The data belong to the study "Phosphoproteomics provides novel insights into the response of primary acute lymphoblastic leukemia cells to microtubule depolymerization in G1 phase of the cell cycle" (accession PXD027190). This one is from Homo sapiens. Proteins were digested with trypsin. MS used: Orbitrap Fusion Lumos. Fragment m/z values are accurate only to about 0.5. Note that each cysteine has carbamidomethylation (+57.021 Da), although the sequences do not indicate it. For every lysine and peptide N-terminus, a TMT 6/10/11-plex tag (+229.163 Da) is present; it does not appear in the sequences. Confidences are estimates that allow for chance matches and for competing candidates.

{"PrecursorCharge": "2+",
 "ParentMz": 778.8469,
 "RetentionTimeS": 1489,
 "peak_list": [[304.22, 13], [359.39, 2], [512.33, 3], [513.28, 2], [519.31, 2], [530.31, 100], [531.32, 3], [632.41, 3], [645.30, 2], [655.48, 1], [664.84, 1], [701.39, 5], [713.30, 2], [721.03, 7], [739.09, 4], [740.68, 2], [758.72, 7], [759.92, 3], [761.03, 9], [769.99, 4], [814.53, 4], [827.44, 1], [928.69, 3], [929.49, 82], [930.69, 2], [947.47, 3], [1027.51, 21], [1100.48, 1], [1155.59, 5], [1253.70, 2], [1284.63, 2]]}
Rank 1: ECLS(+79.97)LDPEER (confidence 0.99)
Modifications: phosphorylation on S4
Chemical formula: C58[13C]4H103N15[15N]O26PS
Monoisotopic mass: 1555.6792 Da
Intensity explained: 83%
Cleavages seen: 5 of 9
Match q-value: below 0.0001
Measured neutral mass: 1555.679 Da
Residues the ladder does not order: E1-C2, S4-L5, P7-E8, E9-R10
Annotated peaks: 304.22: y2 | 512.33: y4-H2O | 519.31: b2 | 530.31: y4 | 531.32: y4 iso1 | 632.41: b3 | 645.30: y5 | 701.39: b4-H3PO4 | 769.99: precursor-H2O 2+ | 814.53: b5-H3PO4 | 827.44: y7-H3PO4 | 929.49: b6-H3PO4 | 1027.51: b6 | 1100.48: y9-H3PO4 | 1155.59: b8-H3PO4 | 1284.63: b9-H3PO4